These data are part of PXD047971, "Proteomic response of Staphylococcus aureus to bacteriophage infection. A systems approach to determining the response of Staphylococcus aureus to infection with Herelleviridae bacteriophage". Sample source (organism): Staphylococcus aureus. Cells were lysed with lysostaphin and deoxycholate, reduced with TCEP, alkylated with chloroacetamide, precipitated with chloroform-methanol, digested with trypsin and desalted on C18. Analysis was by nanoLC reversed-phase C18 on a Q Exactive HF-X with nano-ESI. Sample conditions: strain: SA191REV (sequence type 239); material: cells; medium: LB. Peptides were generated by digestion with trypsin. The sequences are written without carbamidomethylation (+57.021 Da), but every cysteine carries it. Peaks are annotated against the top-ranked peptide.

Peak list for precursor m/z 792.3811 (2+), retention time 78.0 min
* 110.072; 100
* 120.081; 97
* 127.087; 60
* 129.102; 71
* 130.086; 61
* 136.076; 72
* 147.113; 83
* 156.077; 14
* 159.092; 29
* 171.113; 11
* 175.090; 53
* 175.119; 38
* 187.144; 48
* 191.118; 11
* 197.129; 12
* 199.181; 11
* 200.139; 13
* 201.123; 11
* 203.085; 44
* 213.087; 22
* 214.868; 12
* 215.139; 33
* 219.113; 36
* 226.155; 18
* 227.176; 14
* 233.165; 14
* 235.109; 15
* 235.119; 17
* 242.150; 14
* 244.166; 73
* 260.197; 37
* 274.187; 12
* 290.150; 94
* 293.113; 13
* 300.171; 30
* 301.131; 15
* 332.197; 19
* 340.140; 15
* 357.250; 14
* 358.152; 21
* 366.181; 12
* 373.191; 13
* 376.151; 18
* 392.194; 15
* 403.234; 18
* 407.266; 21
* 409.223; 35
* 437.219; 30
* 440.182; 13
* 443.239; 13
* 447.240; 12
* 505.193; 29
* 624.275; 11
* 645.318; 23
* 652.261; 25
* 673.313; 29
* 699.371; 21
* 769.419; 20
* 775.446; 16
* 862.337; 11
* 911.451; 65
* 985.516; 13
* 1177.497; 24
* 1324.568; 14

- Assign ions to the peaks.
  - 147.113: y1
- 260.197: y2
- 407.266: y3
- 699.371: y5
- 911.451: y7
- 203.085: b2
- 373.191: b4
- 673.313: b6
- 1177.497: b10
- 1324.568: b11
- 129.102: y1-H2O
- 130.086: y1-NH3
- 175.090: a2
- 645.318: a6
- 358.152: int(GYH)
- 376.151: int(PDY)
- 440.182: int(YEF)
- 505.193: int(PDYE)
- 652.261: int(PDYEF)
- 110.072: imm H
- 120.081: imm F
- 136.076: imm Y

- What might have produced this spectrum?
  AMIGYHPDYEFLK - 99%

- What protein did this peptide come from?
  Thioredoxin reductase (TMSFP482_14040, A0A5S9EUG4), residues 246 to 258; number of other genes with the same peptide: 5.

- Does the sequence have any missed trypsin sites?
  None were missed.